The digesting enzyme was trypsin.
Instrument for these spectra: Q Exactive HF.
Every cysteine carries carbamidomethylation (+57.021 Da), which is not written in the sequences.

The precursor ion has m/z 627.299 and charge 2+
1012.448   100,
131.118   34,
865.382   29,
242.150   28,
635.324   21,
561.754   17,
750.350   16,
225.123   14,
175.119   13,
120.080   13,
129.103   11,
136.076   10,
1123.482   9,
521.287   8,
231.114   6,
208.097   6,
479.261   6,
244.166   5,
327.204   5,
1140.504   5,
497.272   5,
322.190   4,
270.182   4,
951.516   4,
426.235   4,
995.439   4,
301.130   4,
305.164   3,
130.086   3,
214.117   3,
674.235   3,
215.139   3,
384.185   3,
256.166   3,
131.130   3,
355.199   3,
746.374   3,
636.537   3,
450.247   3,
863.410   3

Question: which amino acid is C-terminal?
Arginine, written R.

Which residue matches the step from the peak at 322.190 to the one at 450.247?
It works out to 128.057, which fits glutamine (Q) (residue mass 128.059).

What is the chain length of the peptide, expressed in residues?
Residues: 10.

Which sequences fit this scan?
IQFDDNAQFR [99%]

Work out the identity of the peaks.
mz,ion
120.080,imm. F
175.119,y(1)
225.123,b(2)-NH3
242.150,b(2)
305.164,y(2)-NH3
322.190,y(2)
450.247,y(3)
521.287,y(4)
561.754,y(9)-H2O^2
635.324,y(5)
750.350,y(6)
865.382,y(7)
995.439,y(8)-NH3
1012.448,y(8)
1123.482,y(9)-NH3
1140.504,y(9)

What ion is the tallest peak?
The identity of the m/z 1012.448 peak is y(8): the last 8 residues (FDDNAQFR), charge 1+.

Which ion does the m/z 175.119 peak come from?
Ion: y(1). m/z: 175.119. Corresponds to the last residue (R), charge 1+.

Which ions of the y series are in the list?
y1, y2, y3, y4, y5, y6, y7, y8 and y9.